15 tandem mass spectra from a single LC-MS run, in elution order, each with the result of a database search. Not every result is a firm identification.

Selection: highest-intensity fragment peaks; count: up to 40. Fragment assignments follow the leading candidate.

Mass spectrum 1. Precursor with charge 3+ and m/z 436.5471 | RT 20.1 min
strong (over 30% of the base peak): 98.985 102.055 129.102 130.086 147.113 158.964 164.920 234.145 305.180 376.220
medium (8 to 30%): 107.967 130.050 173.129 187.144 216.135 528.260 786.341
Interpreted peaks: 102.055 imm E, 129.102 y1-H2O, 130.086 y1-NH3, 147.113 y1, 216.135 y2-H2O, 234.145 y2, 305.180 y3, 376.220 y4, 528.260 b4-NH3, 786.341 b6-NH3
Candidate: KRMEEEEAASK
Estimated probability: 90%
Lower-ranked matches: n/a
Mods: none
Precursor error: +0.6 ppm
Bond coverage: 4 of 10
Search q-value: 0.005

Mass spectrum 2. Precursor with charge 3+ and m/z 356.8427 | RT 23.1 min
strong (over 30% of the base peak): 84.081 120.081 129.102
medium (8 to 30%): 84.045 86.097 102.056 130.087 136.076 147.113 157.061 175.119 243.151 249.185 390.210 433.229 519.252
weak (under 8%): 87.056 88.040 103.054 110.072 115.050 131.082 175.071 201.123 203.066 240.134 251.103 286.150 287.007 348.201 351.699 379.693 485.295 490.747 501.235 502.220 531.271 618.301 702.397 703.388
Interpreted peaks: 84.081 imm K-NH3, 87.056 imm N, 88.040 imm D, 129.102 y1-H2O, 130.087 y1-NH3, 136.076 imm Y, 147.113 y1, 175.071 a2, 203.066 b2, 351.699 y6^2, 433.229 y7^2, 490.747 y8^2, 702.397 y6
Candidate: SDYSRPNTK picked at isotope +1
Estimated probability: 80%
Lower-ranked matches: n/a

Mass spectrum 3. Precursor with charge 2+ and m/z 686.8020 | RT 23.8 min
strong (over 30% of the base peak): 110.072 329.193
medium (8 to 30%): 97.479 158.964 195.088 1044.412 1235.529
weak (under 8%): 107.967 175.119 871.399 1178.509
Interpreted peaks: 110.072 imm H, 175.119 y1, 195.088 b2, 329.193 y3, 871.399 y8, 1044.412 b10, 1178.509 y11, 1235.529 y12
Candidate: HGGSYGQNQDPGR
Estimated probability: 90%
Lower-ranked matches: n/a
Mods: none
Precursor error: -1.6 ppm
Bond coverage: 5 of 12
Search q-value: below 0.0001

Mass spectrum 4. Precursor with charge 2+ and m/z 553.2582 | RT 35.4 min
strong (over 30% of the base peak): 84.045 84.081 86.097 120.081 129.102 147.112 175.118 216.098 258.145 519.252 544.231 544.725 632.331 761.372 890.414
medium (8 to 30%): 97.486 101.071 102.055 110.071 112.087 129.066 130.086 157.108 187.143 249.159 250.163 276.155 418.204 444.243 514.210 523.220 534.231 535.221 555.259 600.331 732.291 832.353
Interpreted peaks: 84.045 imm E-H2O, 86.097 imm L/I, 102.055 imm E, 112.087 imm R-NH3, 157.108 y1-H2O, 175.118 y1, 216.098 b2, 418.204 y3, 519.252 y4, 632.331 y5, 761.372 y6, 890.414 y7
Candidate: TNEELTNER
Estimated probability: 99%
Lower-ranked matches: n/a
Mods: none
Precursor error: -2.6 ppm
Bond coverage: 6 of 8
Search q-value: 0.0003

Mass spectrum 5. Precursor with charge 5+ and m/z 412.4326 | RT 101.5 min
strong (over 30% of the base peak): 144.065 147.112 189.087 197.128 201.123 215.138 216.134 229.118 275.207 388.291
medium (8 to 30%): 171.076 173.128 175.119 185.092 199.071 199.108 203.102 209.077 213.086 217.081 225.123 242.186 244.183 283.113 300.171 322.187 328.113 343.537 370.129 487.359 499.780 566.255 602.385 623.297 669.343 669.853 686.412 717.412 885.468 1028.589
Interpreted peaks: 147.112 y1, 189.087 a2, 199.071 b2-H2O, 217.081 b2, 244.183 y4^2, 275.207 y2, 328.113 b3-H2O, 343.537 y9^3, 388.291 y3, 487.359 y4, 602.385 y5, 686.412 y12^2, 717.412 y6, 1028.589 y9
Candidate: DTEIDLSKKPTLDDVLKK
Estimated probability: 99%
Lower-ranked matches: n/a
Mods: none
Precursor error: +0.5 ppm
Bond coverage: 9 of 17
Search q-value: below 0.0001

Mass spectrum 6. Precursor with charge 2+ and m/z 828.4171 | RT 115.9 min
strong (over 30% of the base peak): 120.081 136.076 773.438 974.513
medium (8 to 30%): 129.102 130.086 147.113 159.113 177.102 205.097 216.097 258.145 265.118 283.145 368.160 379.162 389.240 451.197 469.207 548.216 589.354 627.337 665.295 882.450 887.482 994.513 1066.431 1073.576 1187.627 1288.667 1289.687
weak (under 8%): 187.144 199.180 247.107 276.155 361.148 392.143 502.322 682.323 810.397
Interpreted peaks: 120.081 imm F, 129.102 y1-H2O, 130.086 y1-NH3, 136.076 imm Y, 147.113 y1, 177.102 a2, 205.097 b2, 216.097 int(TN), 247.107 int(YT-H2O), 258.145 y2-H2O, 265.118 int(YT), 276.155 y2, 361.148 int(YTN-H2O), 368.160 b3, 379.162 int(YTN), 389.240 y3, 451.197 b4-H2O, 469.207 b4, 502.322 y4, 589.354 y5, 627.337 int(PSSILE), 665.295 b6-NH3, 682.323 b6, 773.438 y7, 887.482 y8, 974.513 y9, 1073.576 y10, 1187.627 y11, 1288.667 y12
Candidate: GFYTNVSNPSSILEK
Estimated probability: 99%
Lower-ranked matches: n/a
Mods: none
Precursor error: -0.4 ppm
Bond coverage: 12 of 14
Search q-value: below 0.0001

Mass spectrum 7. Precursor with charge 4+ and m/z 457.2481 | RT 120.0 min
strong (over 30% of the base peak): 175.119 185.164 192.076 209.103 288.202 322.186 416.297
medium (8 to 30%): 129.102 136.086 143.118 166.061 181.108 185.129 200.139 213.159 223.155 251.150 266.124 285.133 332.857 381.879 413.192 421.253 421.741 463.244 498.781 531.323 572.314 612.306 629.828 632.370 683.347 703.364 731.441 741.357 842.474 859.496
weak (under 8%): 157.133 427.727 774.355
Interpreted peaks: 175.119 y1, 181.108 a2, 185.164 int(LV-CO), 200.139 y3-NH3^2, 209.103 b2, 213.159 int(LV), 223.155 int(HL-CO), 251.150 int(HL), 266.124 int(HQ), 285.133 int(FH), 288.202 y2, 322.186 b3, 332.857 y8^3, 381.879 y9^3, 413.192 int(FHQ), 416.297 y3, 421.253 b4, 421.741 y7-NH3^2, 498.781 y8^2, 531.323 y4, 572.314 y9^2, 629.828 y10^2, 632.370 y5, 683.347 b6, 703.364 y11^2, 731.441 y6, 842.474 y7-NH3, 859.496 y7
Candidate: AHLVFDFHQVTDKLR
Estimated probability: 99%
Lower-ranked matches: n/a
Mods: none
Precursor error: -0.1 ppm
Bond coverage: 13 of 14
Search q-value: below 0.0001

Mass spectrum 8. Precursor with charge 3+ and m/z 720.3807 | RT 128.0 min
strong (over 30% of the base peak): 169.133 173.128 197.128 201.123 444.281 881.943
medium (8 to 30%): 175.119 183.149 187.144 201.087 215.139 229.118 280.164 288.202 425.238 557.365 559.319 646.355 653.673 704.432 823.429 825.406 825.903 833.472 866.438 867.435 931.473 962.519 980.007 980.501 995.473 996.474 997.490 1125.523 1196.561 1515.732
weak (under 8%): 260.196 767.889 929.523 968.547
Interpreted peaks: 169.133 int(PV-CO), 173.128 a2, 197.128 int(PV), 201.123 b2, 229.118 int(ID), 260.196 y2, 280.164 b3-H2O, 425.238 int(PVID), 444.281 y4, 557.365 y5, 653.673 y17^3, 704.432 y6, 767.889 y13^2, 825.406 y14^2, 825.903 y14^2 iso1, 833.472 y7, 881.943 y15^2, 931.473 y16^2, 962.519 y8, 980.007 y17^2, 980.501 y17^2 iso1
Candidate: SLPVIDESNNKEEFLPSLK
Estimated probability: 99%
Lower-ranked matches: n/a
Mods: none
Precursor error: +2.1 ppm
Bond coverage: 11 of 18
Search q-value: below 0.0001

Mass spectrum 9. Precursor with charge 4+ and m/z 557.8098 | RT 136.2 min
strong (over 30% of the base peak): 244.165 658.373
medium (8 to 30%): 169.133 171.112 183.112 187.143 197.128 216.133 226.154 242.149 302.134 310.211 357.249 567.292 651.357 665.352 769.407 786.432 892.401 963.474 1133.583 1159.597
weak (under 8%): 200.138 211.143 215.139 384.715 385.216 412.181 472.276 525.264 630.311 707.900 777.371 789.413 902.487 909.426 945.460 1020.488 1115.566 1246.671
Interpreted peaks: 169.133 int(PV-CO), 171.112 b2, 197.128 int(PV), 211.143 int(LP), 216.133 int(SK), 226.154 y2-H2O, 242.149 int(LQ), 244.165 y2, 302.134 int(VSD), 310.211 int(LPV), 357.249 y3, 384.715 y7-H2O^2, 472.276 y4, 567.292 b10^2, 630.311 b6, 658.373 y6, 665.352 b12^2, 769.407 y7-NH3, 777.371 b7, 786.432 y7, 892.401 b8, 1020.488 b9, 1115.566 b10-H2O, 1133.583 b10
Candidate: GISKDEFDKLPVLQVSDLPK
Estimated probability: 99%
Lower-ranked matches: n/a
Mods: none
Precursor error: +0.0 ppm
Bond coverage: 12 of 19
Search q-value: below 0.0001

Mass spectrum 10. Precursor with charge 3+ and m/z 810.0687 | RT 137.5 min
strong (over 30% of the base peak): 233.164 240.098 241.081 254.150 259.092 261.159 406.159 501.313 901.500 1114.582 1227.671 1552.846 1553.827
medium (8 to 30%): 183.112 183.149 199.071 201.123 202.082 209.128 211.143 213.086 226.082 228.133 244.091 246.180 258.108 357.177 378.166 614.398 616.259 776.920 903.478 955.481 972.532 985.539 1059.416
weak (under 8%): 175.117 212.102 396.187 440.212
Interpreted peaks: 183.149 int(LP-CO), 211.143 int(LP), 212.102 int(NP), 213.086 int(PD), 226.082 int(NE-H2O), 228.133 int(LN), 233.164 int(FL-CO), 241.081 b2-H2O, 244.091 int(NE), 259.092 b2, 261.159 int(FL), 357.177 int(LNE), 378.166 a3, 406.159 b3, 440.212 int(NPDI), 501.313 y4, 614.398 y5, 616.259 b5-NH3, 776.920 y13^2, 955.481 y16^2, 985.539 y8, 1114.582 y9, 1227.671 y10
Candidate: [+42.0106]-SEFLNENPDILEENQLPTRK
Estimated probability: 90%
Lower-ranked matches: n/a
Mods: acetylation on the N-terminus
Precursor error: -3.1 ppm
Bond coverage: 9 of 19
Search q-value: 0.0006

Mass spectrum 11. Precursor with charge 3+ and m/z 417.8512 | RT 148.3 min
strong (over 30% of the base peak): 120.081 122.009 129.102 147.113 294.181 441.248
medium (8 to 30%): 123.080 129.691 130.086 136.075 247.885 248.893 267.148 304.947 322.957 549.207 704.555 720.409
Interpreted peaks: 120.081 imm F, 129.102 y1-H2O, 130.086 y1-NH3, 147.113 y1, 294.181 y2, 441.248 y3, 549.207 b5
Candidate: KVDGC[+45.9877]C[+45.9877]IFFK
Estimated probability: 90%
Lower-ranked matches: n/a
Mods: methylthio (MMTS) blocking on C5 and methylthio (MMTS) blocking on C6
Precursor error: -0.2 ppm
Bond coverage: 4 of 9
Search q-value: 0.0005

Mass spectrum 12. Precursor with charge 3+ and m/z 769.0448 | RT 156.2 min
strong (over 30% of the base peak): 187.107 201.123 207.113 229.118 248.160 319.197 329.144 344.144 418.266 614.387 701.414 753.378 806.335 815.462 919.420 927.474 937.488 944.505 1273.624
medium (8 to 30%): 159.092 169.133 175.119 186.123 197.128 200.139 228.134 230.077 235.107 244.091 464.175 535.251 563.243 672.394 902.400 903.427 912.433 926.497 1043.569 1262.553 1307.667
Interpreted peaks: 169.133 int(PV-CO), 197.128 int(PV), 200.139 int(VQ-CO), 201.123 y4-NH3^2, 207.113 a2, 228.134 int(VQ), 229.118 int(DL), 230.077 int(ND), 235.107 b2, 244.091 int(QD), 248.160 y2, 319.197 y3, 329.144 int(NDV), 344.144 int(LDD), 418.266 y4, 464.175 b4, 535.251 a5, 563.243 b5, 614.387 y6, 701.414 y7, 806.335 b7, 815.462 y8, 919.420 b8, 926.497 y9-H2O, 927.474 y9-NH3, 944.505 y9, 1043.569 y10, 1262.553 b11, 1273.624 y12
Candidate: YANDVQDLLDDVENSPVVATK
Estimated probability: 99%
Lower-ranked matches: n/a
Mods: none
Precursor error: +0.2 ppm
Bond coverage: 14 of 20
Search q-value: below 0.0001

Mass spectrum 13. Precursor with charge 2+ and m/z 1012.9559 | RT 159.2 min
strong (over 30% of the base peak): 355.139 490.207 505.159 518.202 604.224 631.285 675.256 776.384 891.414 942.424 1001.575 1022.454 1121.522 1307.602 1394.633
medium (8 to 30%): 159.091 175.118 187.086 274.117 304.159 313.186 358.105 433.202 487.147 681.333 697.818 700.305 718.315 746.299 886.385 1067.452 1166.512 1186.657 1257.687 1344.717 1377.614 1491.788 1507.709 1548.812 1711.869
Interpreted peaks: 159.091 imm W, 175.118 y1, 274.117 int(SW), 304.159 y2, 355.139 b3, 433.202 y3, 490.207 a4, 518.202 b4, 631.285 b5, 697.818 y11^2, 700.305 b6-H2O, 718.315 b6, 776.384 y6, 886.385 b7-H2O, 891.414 y7, 1022.454 y8, 1121.522 y9, 1307.602 y10, 1377.614 y11-NH3, 1394.633 y11, 1507.709 y12
Candidate: [-17.0265]-QGWYLSWVMDTNKEER
Estimated probability: 90%
Lower-ranked matches: n/a
Mods: cyclisation to pyroglutamate on the N-terminus
Precursor error: -6.2 ppm
Bond coverage: 11 of 15
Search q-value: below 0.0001

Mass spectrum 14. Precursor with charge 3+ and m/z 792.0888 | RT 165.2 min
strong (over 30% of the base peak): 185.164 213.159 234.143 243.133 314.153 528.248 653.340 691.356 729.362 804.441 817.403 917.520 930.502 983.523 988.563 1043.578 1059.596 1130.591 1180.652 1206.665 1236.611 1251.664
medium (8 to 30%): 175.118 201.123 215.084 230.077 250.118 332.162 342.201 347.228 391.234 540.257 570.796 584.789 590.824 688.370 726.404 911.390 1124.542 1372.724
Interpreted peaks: 234.143 y2, 528.248 b9^2, 584.789 b10^2, 691.356 y6, 729.362 b13^2, 804.441 y7, 917.520 y8, 988.563 y9, 1059.596 y10, 1206.665 y11
Candidate: KNTIDTHMNIFAALLSQLESK
Estimated probability: 90%
Lower-ranked matches: n/a
Mods: none
Precursor error: +3.5 ppm
Bond coverage: 8 of 20
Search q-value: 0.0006

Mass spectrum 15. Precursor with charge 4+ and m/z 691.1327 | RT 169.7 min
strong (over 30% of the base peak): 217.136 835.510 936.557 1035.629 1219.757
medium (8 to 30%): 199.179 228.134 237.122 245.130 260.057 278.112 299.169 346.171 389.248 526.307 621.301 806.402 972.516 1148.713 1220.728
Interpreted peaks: 217.136 a2, 228.134 int(VQ), 245.130 b2, 278.112 int(YN), 299.169 int(VQA), 346.171 int(PFT), 389.248 y3, 526.307 y4, 621.301 b5, 835.510 y7, 936.557 y8, 1035.629 y9, 1148.713 y10, 1219.757 y11
Candidate: LMYNVSPFTYVVQALVTPLVHNKK
Estimated probability: 90%
Lower-ranked matches: n/a
Mods: none
Precursor error: -0.7 ppm
Bond coverage: 9 of 23
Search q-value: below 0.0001

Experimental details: Biological source: Saccharomyces cerevisiae. The peptides come from proteins digested with trypsin. The measurements were made on Q Exactive.